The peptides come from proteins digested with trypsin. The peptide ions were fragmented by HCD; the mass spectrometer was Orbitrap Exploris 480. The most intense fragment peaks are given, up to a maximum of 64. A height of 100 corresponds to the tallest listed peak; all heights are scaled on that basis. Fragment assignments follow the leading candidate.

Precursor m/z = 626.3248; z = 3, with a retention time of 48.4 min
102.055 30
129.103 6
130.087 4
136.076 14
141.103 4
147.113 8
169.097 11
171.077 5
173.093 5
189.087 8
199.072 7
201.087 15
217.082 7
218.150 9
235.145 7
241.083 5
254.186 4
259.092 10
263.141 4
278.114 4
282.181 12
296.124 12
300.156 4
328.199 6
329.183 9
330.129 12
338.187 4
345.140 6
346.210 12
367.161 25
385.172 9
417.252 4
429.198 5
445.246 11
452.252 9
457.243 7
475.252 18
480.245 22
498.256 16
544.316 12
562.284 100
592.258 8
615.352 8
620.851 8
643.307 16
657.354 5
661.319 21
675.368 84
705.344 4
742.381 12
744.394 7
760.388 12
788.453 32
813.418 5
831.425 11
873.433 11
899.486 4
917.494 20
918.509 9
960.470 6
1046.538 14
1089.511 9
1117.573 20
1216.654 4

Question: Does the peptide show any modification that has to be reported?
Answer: No, none.

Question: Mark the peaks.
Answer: {"102.06": "a1", "129.10": "y1-H2O", "130.09": "y1-NH3", "136.08": "immonium Y", "141.10": "internal-PA-CO", "147.11": "y1", "169.10": "internal-PA", "173.09": "internal-AE-CO", "189.09": "a2", "199.07": "b2-H2O", "201.09": "internal-AE", "217.08": "b2", "218.15": "y2", "235.15": "internal-YV-CO", "241.08": "internal-EE-H2O", "259.09": "internal-EE", "263.14": "internal-YV", "282.18": "internal-PAI", "296.12": "b3-H2O", "300.16": "internal-VAE", "328.20": "y3-H2O", "329.18": "y3-NH3", "330.13": "internal-AEE", "338.19": "y6^2+", "345.14": "internal-SEQ", "346.21": "y3", "367.16": "b4-H2O", "385.17": "b4", "429.20": "internal-VAEE", "445.25": "internal-PAIY", "457.24": "y4-H2O", "475.25": "y4", "480.25": "b5-H2O", "498.26": "b5", "544.32": "internal-PAIYV", "562.28": "y5", "615.35": "internal-PAIYVA", "643.31": "b6-H2O", "657.35": "y6-H2O", "661.32": "b6", "675.37": "y6", "742.38": "b7-H2O", "760.39": "b7", "788.45": "y7", "813.42": "b8-H2O", "831.43": "b8", "899.49": "y8-H2O", "917.49": "y8", "960.47": "b9", "1046.54": "y9", "1089.51": "b10", "1117.57": "y10", "1216.65": "y11"}

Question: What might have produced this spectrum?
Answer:
  ESPAIYVAEELLSEQAK (99%)

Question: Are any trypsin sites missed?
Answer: There are none.

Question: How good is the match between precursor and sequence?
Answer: Computed m/z 626.3228, giving +3.2 ppm error.

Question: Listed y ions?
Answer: y1, y2, y3, y4, y5, y6, y7, y8, y9, y10 and y11.

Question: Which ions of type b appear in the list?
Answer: b2, b4, b5, b6, b7, b8, b9 and b10.